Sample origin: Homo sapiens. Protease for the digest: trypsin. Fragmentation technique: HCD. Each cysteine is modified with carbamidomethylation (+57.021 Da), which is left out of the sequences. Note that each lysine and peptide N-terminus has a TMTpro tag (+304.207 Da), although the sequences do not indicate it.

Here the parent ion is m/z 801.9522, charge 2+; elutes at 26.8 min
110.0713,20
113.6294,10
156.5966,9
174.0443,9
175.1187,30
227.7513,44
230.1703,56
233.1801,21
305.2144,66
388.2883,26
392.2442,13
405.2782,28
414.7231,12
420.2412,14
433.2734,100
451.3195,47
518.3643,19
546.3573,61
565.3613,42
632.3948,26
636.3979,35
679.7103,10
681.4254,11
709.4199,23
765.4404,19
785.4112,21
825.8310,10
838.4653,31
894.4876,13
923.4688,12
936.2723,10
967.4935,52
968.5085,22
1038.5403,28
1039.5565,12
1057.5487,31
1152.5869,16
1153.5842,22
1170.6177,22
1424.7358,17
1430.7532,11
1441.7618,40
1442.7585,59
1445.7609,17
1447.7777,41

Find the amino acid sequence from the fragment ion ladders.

With m/z 801.9522 and charge 2+, the precursor has a neutral mass of 1601.890 Da.

y fragments, read from the C-terminus, starting with one water and one proton (19.018):
y1 451.3195: +432.3017 = K(+304.21)
y2 565.3613: +114.0418 = N
y3 636.3979: +71.0366 = A
y4 765.4404: +129.0425 = E
y5 894.4876: +129.0472 = E
y6 1057.5487: +163.0611 = Y
y7 1170.6177: +113.0690 = L/I
From the end of the y ladder to the whole peptide (MH+): 432.28 = Q with the terminal +304.21

b ladder as read from the N-terminus, with a proton (1.007) as the base:
b1 433.2734: +432.2661 = Q with the terminal +304.21
b2 546.3573: +113.0839 = L/I
b3 709.4199: +163.0626 = Y
b4 838.4653: +129.0454 = E
b5 967.4935: +129.0282 = E
b6 1038.5403: +71.0468 = A
b7 1152.5869: +114.0466 = N
Last b -> MH+ - H2O (whole peptide): 432.30 = K(+304.21)

Calculated mass 1601.891 Da; matched peptide QIYEEANK. The ladders do not distinguish L from I.

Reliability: very high, 99%
Identified fragments: y1 +K 451.3195, y2 +N 565.3613, y3 +A 636.3979, y4 +E 765.4404, y5 +E 894.4876, y6 +Y 1057.5487, y7 +I 1170.6177, b1 +Q 433.2734, b2 +I 546.3573, b3 +Y 709.4199, b4 +E 838.4653, b5 +E 967.4935, b6 +A 1038.5403, b7 +N 1152.5869, a1 405.2782, a2 518.3643, a3 681.4254, intact tag 305.2144, b7 iso1 1153.5842